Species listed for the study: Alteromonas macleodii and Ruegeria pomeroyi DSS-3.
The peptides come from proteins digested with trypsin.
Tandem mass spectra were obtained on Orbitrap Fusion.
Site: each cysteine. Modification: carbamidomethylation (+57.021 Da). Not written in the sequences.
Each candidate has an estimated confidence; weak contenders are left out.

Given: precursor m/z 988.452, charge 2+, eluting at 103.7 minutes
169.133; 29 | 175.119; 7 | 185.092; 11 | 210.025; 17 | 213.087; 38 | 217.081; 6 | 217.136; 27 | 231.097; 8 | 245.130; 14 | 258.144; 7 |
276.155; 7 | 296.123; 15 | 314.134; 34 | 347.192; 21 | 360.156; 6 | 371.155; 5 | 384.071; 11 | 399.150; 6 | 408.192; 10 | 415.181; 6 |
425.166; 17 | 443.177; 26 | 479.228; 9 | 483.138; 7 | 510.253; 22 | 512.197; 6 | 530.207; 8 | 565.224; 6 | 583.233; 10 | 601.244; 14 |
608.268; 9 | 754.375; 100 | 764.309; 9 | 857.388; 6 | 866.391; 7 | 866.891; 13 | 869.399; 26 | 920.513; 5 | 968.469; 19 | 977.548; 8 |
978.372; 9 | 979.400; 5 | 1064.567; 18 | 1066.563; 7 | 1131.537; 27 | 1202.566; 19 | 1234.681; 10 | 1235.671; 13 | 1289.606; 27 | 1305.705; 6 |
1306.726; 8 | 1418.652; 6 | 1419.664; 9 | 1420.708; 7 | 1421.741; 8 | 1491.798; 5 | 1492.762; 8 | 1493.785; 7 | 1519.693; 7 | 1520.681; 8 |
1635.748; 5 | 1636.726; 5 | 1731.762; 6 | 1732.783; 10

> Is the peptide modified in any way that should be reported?
No reportable modification.

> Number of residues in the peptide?
Number of residues: 17.

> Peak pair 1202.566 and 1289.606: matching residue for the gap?
The distance between the peaks is 87.040, which fits the residue mass of serine (S), 87.032.

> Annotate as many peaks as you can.
276.155 (y2) | 347.192 (y3) | 510.253 (y4) | 754.375 (y6) | 869.399 (y7) | 968.469 (y8) | 1131.537 (y9) | 1202.566 (y10) | 1289.606 (y11) | 1418.652 (y12) | 1519.693 (y13) | 1731.762 (y15) | 866.391 (y15++) | 245.130 (b2) | 258.144 (y2-H2O) | 857.388 (y15-H2O++) | 217.136 (a2) | 185.092 (internal PD-CO) | 213.087 (internal PD) | 217.081 (internal DT) | 231.097 (internal TE) | 296.123 (internal PDT-H2O) | 314.134 (internal PDT) | 360.156 (internal DPF) | 408.192 (internal PFY) | 443.177 (internal PDTE) | 479.228 (internal PFYA) | 530.207 (internal PDTES) | 601.244 (internal PDTESA) | 608.268 (internal PFYAE) | 866.891 (y15++ isotope) | 1419.664 (y12 isotope)

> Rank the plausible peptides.
* LMPDTESAYVDPFYAEK - very strong, 99%